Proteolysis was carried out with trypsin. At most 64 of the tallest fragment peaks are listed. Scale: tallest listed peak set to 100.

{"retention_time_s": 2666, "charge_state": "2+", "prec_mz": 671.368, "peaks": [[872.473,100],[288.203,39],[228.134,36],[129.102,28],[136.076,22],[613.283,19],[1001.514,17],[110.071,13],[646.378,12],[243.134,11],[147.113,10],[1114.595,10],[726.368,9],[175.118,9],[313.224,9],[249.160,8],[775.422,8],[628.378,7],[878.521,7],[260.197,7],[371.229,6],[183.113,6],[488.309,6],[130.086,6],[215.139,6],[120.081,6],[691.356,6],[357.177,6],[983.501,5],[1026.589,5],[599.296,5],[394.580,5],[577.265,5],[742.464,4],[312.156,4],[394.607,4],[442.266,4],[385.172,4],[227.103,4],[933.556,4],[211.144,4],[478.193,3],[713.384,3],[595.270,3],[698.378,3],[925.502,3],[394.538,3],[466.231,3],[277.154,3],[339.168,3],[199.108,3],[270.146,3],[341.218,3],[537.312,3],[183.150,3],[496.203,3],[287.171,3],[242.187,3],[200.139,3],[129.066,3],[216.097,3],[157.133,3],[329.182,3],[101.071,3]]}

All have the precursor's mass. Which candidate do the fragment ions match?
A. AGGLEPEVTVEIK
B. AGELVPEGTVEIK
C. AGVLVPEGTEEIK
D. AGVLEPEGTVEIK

D fits best.

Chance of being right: 99%
Fragment ions:
m/z 101.071: a2
m/z 129.066: b2
m/z 129.102: y1-H2O
m/z 130.086: y1-NH3
m/z 147.113: y1
m/z 199.108: internal EP-CO
m/z 200.139: a3
m/z 215.139: internal LE-CO
m/z 227.103: internal EP
m/z 228.134: b3
m/z 242.187: y2-H2O
m/z 243.134: internal LE
m/z 260.197: y2
m/z 313.224: a4
m/z 341.218: b4
m/z 371.229: y3-H2O
m/z 385.172: internal PEGT
m/z 488.309: y4
m/z 613.283: internal PEGTVE
m/z 646.378: y6
m/z 775.422: y7
m/z 872.473: y8
m/z 983.501: y9-H2O
m/z 1001.514: y9
m/z 1114.595: y10